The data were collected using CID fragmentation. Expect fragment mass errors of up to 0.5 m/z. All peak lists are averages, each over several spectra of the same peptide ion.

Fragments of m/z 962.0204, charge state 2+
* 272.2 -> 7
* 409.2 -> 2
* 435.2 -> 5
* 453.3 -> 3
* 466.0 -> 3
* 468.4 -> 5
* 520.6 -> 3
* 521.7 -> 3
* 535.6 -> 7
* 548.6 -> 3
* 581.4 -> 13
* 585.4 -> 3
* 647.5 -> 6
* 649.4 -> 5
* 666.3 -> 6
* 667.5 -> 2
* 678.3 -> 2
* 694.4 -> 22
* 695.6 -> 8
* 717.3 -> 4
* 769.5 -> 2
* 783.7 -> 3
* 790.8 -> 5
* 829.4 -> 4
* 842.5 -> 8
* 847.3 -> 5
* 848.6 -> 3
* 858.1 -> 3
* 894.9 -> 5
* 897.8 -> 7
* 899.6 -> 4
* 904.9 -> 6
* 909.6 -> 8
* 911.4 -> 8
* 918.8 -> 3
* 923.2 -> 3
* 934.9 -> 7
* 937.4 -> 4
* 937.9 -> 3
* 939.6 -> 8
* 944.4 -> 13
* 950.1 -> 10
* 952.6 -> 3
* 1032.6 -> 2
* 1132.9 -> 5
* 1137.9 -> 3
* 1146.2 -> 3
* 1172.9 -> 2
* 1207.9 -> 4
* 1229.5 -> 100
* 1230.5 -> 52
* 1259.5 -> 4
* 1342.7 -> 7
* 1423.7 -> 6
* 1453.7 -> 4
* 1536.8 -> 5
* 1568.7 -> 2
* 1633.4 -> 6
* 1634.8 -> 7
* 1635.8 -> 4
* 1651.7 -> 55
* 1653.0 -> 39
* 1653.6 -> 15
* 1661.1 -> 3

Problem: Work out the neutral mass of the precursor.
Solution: From (m/z − 1.00728) × 2 we get 1922.026 Da.

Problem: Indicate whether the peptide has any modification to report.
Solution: No modification to report.

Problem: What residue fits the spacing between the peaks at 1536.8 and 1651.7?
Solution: Here the gap is 114.9, a match for aspartate (D) with its residue mass of 115.0.

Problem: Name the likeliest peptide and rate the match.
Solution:
* LPLEQIPGSNNLFLDPR [99%]

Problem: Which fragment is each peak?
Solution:
* 272.2 = y2
* 435.2 = b4-H2O
* 453.3 = b4
* 581.4 = b5
* 647.5 = y5
* 666.3 = a6
* 694.4 = b6
* 695.6 = b6 iso1
* 848.6 = b8
* 1032.6 = b10-NH3
* 1229.5 = y11
* 1230.5 = y11 iso1
* 1342.7 = y12
* 1423.7 = b13
* 1453.7 = y13-NH3
* 1536.8 = b14
* 1634.8 = b15-NH3
* 1635.8 = b15-NH3 iso1
* 1651.7 = b15

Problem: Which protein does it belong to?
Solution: Septation initiation protein sid4 (sid4, O60187), residues 92 to 108.

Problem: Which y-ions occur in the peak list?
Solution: y2, y5, y11 and y12.

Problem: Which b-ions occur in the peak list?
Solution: b4, b5, b6, b8, b13, b14 and b15.